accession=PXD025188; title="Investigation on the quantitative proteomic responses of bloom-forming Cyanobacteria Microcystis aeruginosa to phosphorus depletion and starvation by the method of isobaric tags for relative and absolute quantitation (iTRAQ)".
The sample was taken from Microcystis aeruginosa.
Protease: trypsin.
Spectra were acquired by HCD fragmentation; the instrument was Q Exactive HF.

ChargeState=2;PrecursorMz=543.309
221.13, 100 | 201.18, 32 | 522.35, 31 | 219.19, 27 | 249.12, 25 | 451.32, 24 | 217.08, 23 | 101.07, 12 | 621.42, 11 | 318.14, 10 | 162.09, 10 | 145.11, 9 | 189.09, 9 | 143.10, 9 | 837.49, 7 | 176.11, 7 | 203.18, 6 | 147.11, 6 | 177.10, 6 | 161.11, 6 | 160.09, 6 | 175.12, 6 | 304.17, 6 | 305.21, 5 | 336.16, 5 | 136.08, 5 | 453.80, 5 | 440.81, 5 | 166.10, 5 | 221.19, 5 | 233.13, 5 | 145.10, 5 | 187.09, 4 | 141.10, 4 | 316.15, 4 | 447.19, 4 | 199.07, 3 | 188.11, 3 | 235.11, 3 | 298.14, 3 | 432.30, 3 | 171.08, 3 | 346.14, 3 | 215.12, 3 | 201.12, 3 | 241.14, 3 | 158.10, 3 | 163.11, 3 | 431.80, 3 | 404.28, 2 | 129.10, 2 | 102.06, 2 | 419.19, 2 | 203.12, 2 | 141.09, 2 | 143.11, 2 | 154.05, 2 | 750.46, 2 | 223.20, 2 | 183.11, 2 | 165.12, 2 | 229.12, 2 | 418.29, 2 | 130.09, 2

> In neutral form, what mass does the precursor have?
Result 1084.603 Da; calc: (m/z − 1.00728) × 2.

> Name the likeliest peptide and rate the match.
{"TFSEVAK[iTRAQ8plex]": "98%"}

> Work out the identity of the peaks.
451.32: y1 +K[iTRAQ8plex], 522.35: y2 +A, 621.42: y3 +V, 750.46: y4 +E, 837.49: y5 +S, 249.12: b2 +TF, 336.16: b3 +S, 318.14: b3-H2O, 447.19: b4-H2O, 221.13: a2, 189.09: internal-SE-CO, 199.07: internal-SE-H2O, 201.12: internal-EV-CO, 217.08: internal-SE, 229.12: internal-EV, 235.11: internal-FS, 298.14: internal-SEV-H2O, 316.15: internal-SEV, 102.06: imm(E), 305.21: intact tag

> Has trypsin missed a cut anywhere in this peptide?
None were missed.

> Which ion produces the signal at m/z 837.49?
m/z 837.49 corresponds to y5, i.e. the last 5 residues (SEVAK), charge 1+.

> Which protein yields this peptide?
Small ribosomal subunit protein uS5 (rpsE, B0JHY7), residues 156 to 162.